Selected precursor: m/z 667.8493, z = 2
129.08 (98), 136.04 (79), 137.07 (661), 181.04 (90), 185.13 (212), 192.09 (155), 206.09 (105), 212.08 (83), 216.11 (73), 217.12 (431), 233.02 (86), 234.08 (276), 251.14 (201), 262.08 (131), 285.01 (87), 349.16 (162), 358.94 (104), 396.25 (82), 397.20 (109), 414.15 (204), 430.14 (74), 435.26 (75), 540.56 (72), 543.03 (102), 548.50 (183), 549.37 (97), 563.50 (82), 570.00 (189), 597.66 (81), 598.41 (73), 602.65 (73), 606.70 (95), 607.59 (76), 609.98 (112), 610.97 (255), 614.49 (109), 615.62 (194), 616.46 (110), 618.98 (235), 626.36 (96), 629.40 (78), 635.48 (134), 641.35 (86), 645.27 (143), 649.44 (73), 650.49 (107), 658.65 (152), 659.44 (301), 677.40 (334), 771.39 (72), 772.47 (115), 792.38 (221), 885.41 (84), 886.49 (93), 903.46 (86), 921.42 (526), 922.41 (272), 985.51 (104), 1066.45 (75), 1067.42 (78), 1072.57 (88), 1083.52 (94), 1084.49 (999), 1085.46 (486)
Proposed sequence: NK(+8)YEDEINK(+8)R(+10)
Confidence in the match: 99%
Share of listed intensity explained: 43% | Cleavages seen: 7 of 9 | Neutral mass: 1333.684 Da
Labelled peaks:
ion	m/z
y(1)	185.13
y(3)	435.26
y(5)	677.40
y(6)	792.38
y(7)	921.42
y(8)	1084.49
y(9)^2	610.97
b(2)	251.14
b(3)	414.15
y(7)-18	903.46
y(8)-18	1066.45
y(8)-17	1067.42
b(2)-17	234.08
b(3)-18	396.25
b(3)-17	397.20
Y immonium	136.04
y(7) iso1	922.41
y(8) iso1	1085.46

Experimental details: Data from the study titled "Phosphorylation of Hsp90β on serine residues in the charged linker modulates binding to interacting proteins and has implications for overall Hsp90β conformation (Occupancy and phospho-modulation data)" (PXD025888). Origin (species): Homo sapiens. MS/MS acquired on Orbitrap Fusion. Fragments were measured at unit resolution, so match them within 0.5 m/z.